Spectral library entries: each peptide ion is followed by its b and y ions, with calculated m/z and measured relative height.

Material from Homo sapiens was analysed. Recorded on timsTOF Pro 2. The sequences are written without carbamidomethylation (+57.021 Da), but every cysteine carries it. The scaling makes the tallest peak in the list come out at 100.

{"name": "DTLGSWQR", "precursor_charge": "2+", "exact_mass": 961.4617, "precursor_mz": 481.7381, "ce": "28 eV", "masses": [217.082, 303.178, 330.166, 489.257, 576.289, 633.310, 746.394, 847.442], "heights": [2.7, 23.8, 7.8, 12.0, 13.5, 100.0, 21.5, 10.5], "assignment": ["b2", "y2", "b3", "y3", "y4", "y5", "y6", "y7"]}

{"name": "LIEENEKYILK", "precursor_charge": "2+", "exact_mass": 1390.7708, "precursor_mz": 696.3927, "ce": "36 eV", "masses": [227.175, 260.197, 373.281, 536.344, 664.439, 728.346, 793.482, 856.441, 907.525, 1036.567, 1132.589, 1165.610, 1245.672, 1278.694], "heights": [25.0, 82.3, 76.0, 46.9, 57.3, 38.5, 31.2, 52.1, 65.6, 100.0, 26.0, 60.4, 36.5, 46.9], "assignment": ["b2", "y2", "y3", "y4", "y5", "b6", "y6", "b7", "y7", "y8", "b9", "y9", "b10", "y10"]}

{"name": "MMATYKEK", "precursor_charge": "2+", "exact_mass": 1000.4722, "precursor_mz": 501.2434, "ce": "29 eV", "masses": [263.088, 334.125, 404.250, 435.173, 567.314, 668.361, 726.331, 739.398, 855.374, 870.439], "heights": [16.3, 12.6, 13.6, 3.0, 15.1, 20.3, 6.8, 100.0, 18.1, 24.9], "assignment": ["b2", "b3", "y3", "b4", "y4", "y5", "b6", "y6", "b7", "y7"]}

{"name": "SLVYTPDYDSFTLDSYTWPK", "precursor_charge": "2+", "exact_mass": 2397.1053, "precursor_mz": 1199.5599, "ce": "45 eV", "masses": [300.192, 531.293, 564.303, 781.388, 939.446, 1009.499], "heights": [100.0, 55.8, 97.7, 58.2, 70.9, 61.6], "assignment": ["b3", "y4", "b5", "y6", "b8", "y8"]}

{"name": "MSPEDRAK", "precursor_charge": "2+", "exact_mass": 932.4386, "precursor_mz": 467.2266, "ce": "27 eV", "masses": [219.080, 489.278, 560.202, 618.321, 715.373, 716.303, 787.340, 802.405], "heights": [8.9, 22.6, 18.2, 54.8, 100.0, 11.0, 25.7, 19.5], "assignment": ["b2", "y4", "b5", "y5", "y6", "b6", "b7", "y7"]}

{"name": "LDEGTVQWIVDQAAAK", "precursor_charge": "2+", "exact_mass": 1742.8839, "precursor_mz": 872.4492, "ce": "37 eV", "masses": [229.118, 289.187, 360.224, 415.182, 488.283, 516.230, 603.310, 615.298, 702.378, 743.357, 815.462, 929.436, 1001.541, 1042.520, 1129.600, 1141.589, 1228.668, 1256.616, 1329.716, 1384.674, 1386.738, 1455.711, 1526.749, 1597.786, 1630.807], "heights": [23.1, 43.2, 33.7, 34.9, 38.5, 97.0, 53.3, 75.1, 100.0, 84.0, 93.5, 71.6, 33.1, 83.4, 67.4, 43.2, 36.7, 25.4, 33.1, 14.8, 29.0, 7.7, 17.7, 38.5, 30.2], "assignment": ["b2", "y3", "y4", "b4", "y5", "b5", "y6", "b6", "y7", "b7", "y8", "b8", "y9", "b9", "y10", "b10", "y11", "b11", "y12", "b12", "y13", "b13", "b14", "b15", "y15"]}

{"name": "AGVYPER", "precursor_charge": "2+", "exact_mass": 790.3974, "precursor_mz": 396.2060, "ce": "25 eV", "masses": [228.134, 401.214, 564.278, 663.346, 720.367], "heights": [34.9, 100.0, 93.8, 43.1, 25.6], "assignment": ["b3", "y3", "y4", "y5", "y6"]}